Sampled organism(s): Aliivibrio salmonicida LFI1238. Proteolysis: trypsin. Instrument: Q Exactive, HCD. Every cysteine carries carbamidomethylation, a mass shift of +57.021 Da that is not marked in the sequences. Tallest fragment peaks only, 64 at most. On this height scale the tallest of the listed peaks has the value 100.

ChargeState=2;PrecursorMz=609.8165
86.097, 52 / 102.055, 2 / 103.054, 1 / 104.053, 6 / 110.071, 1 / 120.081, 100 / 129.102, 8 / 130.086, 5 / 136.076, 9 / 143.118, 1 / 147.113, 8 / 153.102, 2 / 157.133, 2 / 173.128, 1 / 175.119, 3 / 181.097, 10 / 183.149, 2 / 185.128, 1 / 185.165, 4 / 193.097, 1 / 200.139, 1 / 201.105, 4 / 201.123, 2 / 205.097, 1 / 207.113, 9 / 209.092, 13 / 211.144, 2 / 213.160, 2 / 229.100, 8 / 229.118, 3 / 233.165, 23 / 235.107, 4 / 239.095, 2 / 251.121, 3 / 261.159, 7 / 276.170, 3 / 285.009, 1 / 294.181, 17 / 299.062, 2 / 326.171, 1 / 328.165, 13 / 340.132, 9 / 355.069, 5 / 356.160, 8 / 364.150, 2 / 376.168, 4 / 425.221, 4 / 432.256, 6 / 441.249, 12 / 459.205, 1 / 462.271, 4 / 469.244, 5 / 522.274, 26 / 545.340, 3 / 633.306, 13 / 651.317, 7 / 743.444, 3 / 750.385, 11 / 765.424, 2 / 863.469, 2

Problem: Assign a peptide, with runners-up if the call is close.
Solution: (pyro)-QPFLVEPMFK, probability 99%

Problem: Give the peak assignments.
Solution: 86.097 (imm L/I); 102.055 (imm E); 104.053 (imm M); 120.081 (imm F); 129.102 (y1-H2O); 130.086 (y1-NH3); 147.113 (y1); 181.097 (a2); 185.165 (int LV-CO); 201.105 (int PM-CO); 201.123 (int VE-CO); 209.092 (b2); 213.160 (int LV); 229.100 (int PM); 229.118 (int VE); 233.165 (int FL-CO); 261.159 (int FL); 276.170 (y2-H2O); 294.181 (y2); 326.171 (int VEP); 328.165 (a3); 356.160 (b3); 376.168 (int PMF); 425.221 (y3); 441.249 (a4); 469.244 (b4); 522.274 (y4); 633.306 (y5-H2O); 651.317 (y5); 750.385 (y6); 863.469 (y7)

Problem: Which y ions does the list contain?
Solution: y1, y2, y3, y4, y5, y6 and y7.

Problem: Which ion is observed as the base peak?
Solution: m/z 120.081 is labelled imm F, which refers to the immonium ion of phenylalanine.

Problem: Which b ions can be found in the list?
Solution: b2, b3 and b4.